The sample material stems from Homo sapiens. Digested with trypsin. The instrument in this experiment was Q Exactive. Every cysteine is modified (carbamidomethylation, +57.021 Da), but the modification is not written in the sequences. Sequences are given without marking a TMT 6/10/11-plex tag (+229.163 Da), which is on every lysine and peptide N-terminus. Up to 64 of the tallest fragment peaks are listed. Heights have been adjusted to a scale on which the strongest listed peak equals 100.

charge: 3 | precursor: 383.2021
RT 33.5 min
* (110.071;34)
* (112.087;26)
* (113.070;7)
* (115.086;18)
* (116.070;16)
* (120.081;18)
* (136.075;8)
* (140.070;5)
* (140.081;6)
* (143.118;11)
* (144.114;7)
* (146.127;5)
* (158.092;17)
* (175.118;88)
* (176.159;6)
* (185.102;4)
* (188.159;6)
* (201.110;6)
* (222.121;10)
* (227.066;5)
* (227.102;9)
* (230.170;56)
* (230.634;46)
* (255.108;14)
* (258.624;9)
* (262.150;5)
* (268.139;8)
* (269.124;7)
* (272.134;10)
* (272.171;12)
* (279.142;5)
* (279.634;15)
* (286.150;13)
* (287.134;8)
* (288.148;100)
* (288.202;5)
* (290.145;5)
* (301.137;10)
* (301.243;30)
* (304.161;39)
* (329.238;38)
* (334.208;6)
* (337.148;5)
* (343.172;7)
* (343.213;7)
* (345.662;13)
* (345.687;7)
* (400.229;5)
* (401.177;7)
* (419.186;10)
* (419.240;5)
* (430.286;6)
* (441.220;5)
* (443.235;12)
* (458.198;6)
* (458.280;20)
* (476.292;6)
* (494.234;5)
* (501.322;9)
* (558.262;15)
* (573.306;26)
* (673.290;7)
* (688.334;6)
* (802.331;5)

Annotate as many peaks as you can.
y1 +R: 175.118
y2 +E: 304.161
y3++ +R: 230.634
y4++ +D: 288.148
y5++ +N(deam): 345.662
b1 +V: 329.238
b2 +E: 458.280
b3 +N(deam): 573.306
b4 +D: 688.334
y1-NH3: 158.092
y2-H2O: 286.150
y2-NH3: 287.134
y3-NH3: 443.235
y3-NH3++: 222.121
y4-NH3: 558.262
y4-H2O++: 279.142
y4-NH3++: 279.634
y5-NH3: 673.290
y5-NH3++: 337.148
y6-NH3: 802.331
y6-H2O++: 401.177
a1: 301.243
a2: 430.286
internal DR: 272.134
Imm-R-NH3: 112.087
tag ion: 230.170

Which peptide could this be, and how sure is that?
VEN(deam)DRER
Estimated probability: 99%

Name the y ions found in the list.
y1, y2, y3, y4 and y5.

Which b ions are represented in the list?
b1, b2, b3 and b4.

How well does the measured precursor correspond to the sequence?
Calculation gives m/z 383.2017, hence an error of +1.1 ppm.